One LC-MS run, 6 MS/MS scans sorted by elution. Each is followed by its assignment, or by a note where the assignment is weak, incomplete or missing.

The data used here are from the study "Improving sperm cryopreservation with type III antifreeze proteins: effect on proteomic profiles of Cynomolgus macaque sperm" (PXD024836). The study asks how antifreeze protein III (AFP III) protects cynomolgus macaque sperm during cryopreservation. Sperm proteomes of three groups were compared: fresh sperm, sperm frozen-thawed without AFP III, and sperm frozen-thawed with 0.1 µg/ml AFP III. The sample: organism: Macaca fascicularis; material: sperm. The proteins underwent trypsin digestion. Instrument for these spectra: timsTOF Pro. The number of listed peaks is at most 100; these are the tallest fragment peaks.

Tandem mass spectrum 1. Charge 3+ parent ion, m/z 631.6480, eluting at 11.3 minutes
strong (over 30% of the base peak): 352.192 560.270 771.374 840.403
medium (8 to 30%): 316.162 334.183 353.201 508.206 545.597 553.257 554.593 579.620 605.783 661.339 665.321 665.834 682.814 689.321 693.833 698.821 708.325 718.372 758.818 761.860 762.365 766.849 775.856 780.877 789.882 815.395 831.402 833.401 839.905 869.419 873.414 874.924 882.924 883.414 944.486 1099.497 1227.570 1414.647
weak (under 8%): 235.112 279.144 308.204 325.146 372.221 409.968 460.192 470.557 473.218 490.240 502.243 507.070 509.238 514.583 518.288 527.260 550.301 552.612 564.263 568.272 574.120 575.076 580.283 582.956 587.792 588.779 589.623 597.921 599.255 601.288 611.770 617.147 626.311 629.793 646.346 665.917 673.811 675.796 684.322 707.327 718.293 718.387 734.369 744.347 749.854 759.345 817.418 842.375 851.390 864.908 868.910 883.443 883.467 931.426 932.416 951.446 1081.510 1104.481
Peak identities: no ion series assigned
Putative peptide: no peptide assigned

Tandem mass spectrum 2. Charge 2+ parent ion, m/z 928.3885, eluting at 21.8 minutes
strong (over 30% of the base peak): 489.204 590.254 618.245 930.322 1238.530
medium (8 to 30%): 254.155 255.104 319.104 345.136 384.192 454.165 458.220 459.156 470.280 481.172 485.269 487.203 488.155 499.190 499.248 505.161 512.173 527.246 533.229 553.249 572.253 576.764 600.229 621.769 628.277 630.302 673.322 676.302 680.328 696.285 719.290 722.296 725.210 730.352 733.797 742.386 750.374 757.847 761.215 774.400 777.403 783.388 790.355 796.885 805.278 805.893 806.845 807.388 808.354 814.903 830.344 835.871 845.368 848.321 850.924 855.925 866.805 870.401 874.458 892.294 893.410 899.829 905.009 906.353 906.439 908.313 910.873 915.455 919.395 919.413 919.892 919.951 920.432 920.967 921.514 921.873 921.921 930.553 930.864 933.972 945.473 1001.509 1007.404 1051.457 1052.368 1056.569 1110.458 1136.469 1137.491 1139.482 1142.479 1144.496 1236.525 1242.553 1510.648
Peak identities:
b(4) 345.136
b(5) 505.161
a(6) 590.254
b(6)-H2O 600.229
b(6) 618.245
y(11)²⁺ 676.302
b(7) 719.290
y(13)²⁺ 806.845
y(6) 808.354
precursor-H2O²⁺ 919.395
precursor-H2O²⁺ 13C 919.892
y(9) 1137.491
y(10) 1238.530
Putative peptide: GEGTC(cam)ITQNSQ(deam)QC(cam)MLK
Match confidence: unlikely
Next best: GEGTC(cam)ITQNSQQ(deam)C(cam)MLK, unlikely
The peaks do not settle the modification site.

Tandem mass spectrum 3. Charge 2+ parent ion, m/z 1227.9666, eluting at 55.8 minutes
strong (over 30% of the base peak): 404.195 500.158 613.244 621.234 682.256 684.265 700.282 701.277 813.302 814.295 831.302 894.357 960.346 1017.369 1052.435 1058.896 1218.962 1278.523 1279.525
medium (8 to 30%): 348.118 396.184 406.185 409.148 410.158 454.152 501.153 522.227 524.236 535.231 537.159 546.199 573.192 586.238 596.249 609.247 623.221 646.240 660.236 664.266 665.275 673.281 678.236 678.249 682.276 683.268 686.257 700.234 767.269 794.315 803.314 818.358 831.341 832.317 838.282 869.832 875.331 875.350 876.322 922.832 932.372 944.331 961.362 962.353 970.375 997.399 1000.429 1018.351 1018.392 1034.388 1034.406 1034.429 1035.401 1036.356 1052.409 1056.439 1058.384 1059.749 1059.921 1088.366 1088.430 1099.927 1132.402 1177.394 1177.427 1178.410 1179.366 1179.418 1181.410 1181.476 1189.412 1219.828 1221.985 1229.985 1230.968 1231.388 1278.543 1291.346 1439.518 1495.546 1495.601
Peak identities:
internal-SME 348.118
y(3) 404.195
b(4) 500.158
y(4) 535.231
b(5) 613.244
y(5) 664.266
b(6)-H2O 682.276
b(6) 700.282
b(7)-H2O 813.302
b(7) 831.302
y(15)-NH3²⁺ 869.832
y(7) 894.357
b(8) 960.346
b(9) 1017.369
y(9)-H2O 1034.429
y(9)-NH3 1035.401
y(9) 1052.435
b(10) 1177.427
y(10) 1181.476
precursor-H2O²⁺ 1218.962
y(11) 1278.543
y(13) 1495.601
Putative peptide: C(pyrocam)PVC(cam)LSMEGC(cam)PEGTTEEMC(cam)PK
Match confidence: likely

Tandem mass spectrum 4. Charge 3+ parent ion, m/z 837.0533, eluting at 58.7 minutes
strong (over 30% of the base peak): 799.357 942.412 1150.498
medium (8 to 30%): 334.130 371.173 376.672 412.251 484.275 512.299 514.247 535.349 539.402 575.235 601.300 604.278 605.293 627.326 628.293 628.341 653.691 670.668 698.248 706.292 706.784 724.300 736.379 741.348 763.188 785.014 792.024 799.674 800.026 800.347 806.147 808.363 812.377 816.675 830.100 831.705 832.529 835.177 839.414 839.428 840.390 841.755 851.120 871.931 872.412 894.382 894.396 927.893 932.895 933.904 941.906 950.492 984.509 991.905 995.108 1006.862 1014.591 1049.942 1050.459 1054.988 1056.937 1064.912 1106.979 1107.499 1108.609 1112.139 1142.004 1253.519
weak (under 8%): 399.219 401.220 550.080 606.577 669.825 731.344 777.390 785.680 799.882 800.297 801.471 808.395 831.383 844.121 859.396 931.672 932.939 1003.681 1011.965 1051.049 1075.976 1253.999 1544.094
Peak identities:
y(5)²⁺ 371.173
b(5) 512.299
y(4) 604.278
b(6) 627.326
y(11)²⁺ 706.292
y(5)-NH3 724.300
y(5) 741.348
y(20)³⁺ 799.357
y(6) 812.377
precursor-NH3³⁺ 831.383
y(15)-H2O²⁺ 932.895
y(15)²⁺ 941.906
y(17)²⁺ 1049.942
Putative peptide: IPSITDPNFIN(-nh3)NC(cam)LDAHNEWR
Match confidence: unlikely
Next best: IPSITDPNFINN(-nh3)C(cam)LDAHNEWR, unlikely
The peaks do not settle the modification site.

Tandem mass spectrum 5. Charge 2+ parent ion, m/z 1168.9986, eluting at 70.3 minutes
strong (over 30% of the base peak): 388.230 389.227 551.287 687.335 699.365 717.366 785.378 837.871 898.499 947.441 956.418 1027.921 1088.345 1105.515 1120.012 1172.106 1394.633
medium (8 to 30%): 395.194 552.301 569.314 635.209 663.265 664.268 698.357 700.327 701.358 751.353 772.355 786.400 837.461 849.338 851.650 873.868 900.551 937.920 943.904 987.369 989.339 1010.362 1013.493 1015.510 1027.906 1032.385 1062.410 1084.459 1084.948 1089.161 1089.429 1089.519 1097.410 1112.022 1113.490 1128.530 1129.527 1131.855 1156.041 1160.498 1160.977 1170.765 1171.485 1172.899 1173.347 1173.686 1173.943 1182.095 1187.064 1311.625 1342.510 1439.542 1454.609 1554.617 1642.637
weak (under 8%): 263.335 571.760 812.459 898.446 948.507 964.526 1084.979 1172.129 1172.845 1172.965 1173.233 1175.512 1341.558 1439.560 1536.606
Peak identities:
y(3) 388.230
y(4) 551.287
b(6) 663.265
y(5) 698.357
b(8)-H3PO4 751.353
y(6) 785.378
y(14)²⁺ 837.871
b(8) 849.338
y(16)²⁺ 943.904
y(8) 1013.493
precursor-H3PO4²⁺ 1120.012
y(9) 1128.530
precursor-NH3²⁺ 1160.498
y(11)-NH3 1311.625
b(13)-H3PO4 1341.558
b(13) 1439.542
Putative peptide: AVIS(ph)PDGEC(cam)SIDDLSFYVNR
Match confidence: likely

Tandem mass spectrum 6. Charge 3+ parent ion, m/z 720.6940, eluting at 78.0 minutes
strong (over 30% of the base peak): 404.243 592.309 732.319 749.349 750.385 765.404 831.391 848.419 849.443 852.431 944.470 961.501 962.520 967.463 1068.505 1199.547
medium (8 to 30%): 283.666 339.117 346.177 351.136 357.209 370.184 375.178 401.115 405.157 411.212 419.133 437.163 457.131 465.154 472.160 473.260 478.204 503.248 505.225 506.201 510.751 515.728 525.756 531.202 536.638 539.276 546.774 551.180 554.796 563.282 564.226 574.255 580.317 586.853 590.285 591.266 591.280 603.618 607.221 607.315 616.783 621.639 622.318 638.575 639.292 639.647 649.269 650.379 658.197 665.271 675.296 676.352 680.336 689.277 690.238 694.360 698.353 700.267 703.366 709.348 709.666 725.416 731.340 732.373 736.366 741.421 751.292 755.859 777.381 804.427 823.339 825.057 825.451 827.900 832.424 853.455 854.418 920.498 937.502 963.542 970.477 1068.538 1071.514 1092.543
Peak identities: no ion series assigned
Putative peptide: unidentified